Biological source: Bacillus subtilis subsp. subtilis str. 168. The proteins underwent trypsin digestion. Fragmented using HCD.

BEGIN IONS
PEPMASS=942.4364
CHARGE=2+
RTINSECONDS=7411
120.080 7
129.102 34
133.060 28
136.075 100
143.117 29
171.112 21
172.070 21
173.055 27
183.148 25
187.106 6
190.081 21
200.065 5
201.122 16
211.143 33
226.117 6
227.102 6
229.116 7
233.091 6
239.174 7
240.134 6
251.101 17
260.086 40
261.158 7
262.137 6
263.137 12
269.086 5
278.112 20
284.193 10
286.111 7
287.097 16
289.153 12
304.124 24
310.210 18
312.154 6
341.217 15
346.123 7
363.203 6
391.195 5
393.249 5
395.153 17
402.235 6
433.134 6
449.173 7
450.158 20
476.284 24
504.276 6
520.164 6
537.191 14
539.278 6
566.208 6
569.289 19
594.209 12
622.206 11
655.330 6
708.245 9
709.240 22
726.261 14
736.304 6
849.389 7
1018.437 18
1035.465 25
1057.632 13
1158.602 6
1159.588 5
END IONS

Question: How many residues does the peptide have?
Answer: The peptide has 18 residues.

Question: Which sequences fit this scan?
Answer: GILGYSEEPLVSGDYNGN
Confidence: near certain

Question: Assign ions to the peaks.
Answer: Imm-Y at 136.075, internal SGD at 260.086, internal PL at 211.143, a2 at 143.117, y1 at 133.060, y2-NH3 at 173.055, y10 at 1035.465, internal PL-CO at 183.148, y3 at 304.124, a5 at 476.284, y7-NH3 at 709.240, b2 at 171.112, y2 at 190.081, y2-H2O at 172.070, y4-NH3 at 450.158, internal YN at 278.112, internal PLVSGD at 569.289, y10-NH3 at 1018.437, internal PLV at 310.210, internal YS at 251.101, y3-NH3 at 287.097, b4 at 341.217, y7 at 726.261, y6-NH3 at 622.206, b3 at 284.193, y7-H2O at 708.245, y3-H2O at 286.111, internal SEE at 346.123, y4-H2O at 449.173, b8 at 849.389, internal EP at 227.102, b5 at 504.276, internal YS-H2O at 233.091, internal VS at 187.106, b11 at 1158.602

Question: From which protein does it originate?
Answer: Glyceraldehyde-3-phosphate dehydrogenase 1 (gapA, P09124), residues 271 to 288.

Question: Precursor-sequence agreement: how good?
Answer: The theoretical value, m/z 942.4365, yields a relative error of -0.1 ppm.